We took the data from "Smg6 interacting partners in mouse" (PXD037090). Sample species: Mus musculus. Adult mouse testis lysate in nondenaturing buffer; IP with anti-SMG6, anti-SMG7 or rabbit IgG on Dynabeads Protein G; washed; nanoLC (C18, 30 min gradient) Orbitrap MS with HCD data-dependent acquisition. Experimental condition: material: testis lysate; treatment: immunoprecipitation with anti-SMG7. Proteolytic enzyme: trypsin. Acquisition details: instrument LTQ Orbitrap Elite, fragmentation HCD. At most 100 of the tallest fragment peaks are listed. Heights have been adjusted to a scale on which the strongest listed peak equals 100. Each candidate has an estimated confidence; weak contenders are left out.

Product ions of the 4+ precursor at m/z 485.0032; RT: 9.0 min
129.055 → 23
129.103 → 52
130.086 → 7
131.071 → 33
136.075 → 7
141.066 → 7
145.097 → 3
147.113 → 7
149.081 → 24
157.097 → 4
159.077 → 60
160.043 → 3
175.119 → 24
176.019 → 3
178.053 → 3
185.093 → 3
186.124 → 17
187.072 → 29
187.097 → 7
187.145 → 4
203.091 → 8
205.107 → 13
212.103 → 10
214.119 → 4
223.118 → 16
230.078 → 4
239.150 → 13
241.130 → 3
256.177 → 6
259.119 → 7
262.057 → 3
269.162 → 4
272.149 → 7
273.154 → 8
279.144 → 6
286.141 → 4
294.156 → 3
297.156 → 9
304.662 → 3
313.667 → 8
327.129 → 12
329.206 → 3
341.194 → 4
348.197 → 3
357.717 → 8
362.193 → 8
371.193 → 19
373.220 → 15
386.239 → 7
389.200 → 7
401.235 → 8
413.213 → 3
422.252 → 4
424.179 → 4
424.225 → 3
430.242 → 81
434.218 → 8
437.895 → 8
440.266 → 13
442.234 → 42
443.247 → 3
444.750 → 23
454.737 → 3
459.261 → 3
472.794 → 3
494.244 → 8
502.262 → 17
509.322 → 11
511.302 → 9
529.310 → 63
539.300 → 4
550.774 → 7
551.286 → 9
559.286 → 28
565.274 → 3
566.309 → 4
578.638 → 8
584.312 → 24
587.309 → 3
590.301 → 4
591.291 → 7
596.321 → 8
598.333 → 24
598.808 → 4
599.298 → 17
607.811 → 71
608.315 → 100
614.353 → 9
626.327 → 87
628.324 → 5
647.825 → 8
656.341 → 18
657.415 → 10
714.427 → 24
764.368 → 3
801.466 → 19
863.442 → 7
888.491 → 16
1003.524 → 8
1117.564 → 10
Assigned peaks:
| m/z | ion |
|---|---|
| 175.119 | y1 +R |
| 373.220 | y3 +PT |
| 430.242 | y4 +G |
| 529.310 | y5 +V |
| 329.206 | y6^2 +K |
| 714.427 | y7 +G |
| 357.717 | y7^2 |
| 801.466 | y8 +S |
| 401.235 | y8^2 |
| 888.491 | y9 +S |
| 444.750 | y9^2 |
| 1003.524 | y10 +D |
| 502.262 | y10^2 |
| 1117.564 | y11 +N |
| 559.286 | y11^2 |
| 607.811 | y12^2 +P |
| 656.341 | y13^2 +P |
| 437.895 | y13^3 |
| 551.286 | y16^3 +RPS |
| 584.312 | y17^3 +V |
| 187.072 | b2 +DA |
| 286.141 | b3 +V |
| 539.300 | b5 +RP |
| 626.327 | b6 +S |
| 313.667 | b6^2 |
| 362.193 | b7^2 +P |
| 413.213 | y4-NH3 |
| 511.302 | y5-H2O |
| 550.774 | y11-NH3^2 |
| 598.808 | y12-H2O^2 |
| 599.298 | y12-NH3^2 |
| 647.825 | y13-NH3^2 |
| 608.315 | b6-H2O |
| 304.662 | b6-H2O^2 |
| 159.077 | a2 |
| 598.333 | a6 |
| 129.103 | int(VG-CO) |
| 157.097 | int(VG) |
| 185.093 | int(PS) |
| 186.124 | int(GK) |
| 212.103 | int(PN) |
| 230.078 | int(ND) |
| 256.177 | int(VR) |
| 273.154 | int(SGK) |
| 327.129 | int(PND) |
| 341.194 | int(RPS) |
| 440.266 | int(VRPS) |
Best match: DAVRPSPPNDSSGKVGPTR - very strong
Calculated mass: 1935.9763 Da; Bonds covered: 15 of 18; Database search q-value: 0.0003; Protein: RIKEN cDNA 4930407I10 gene (4930407I10Rik, D3Z5T8); Protein's organism: Mus musculus; Neutral mass: 1935.984 Da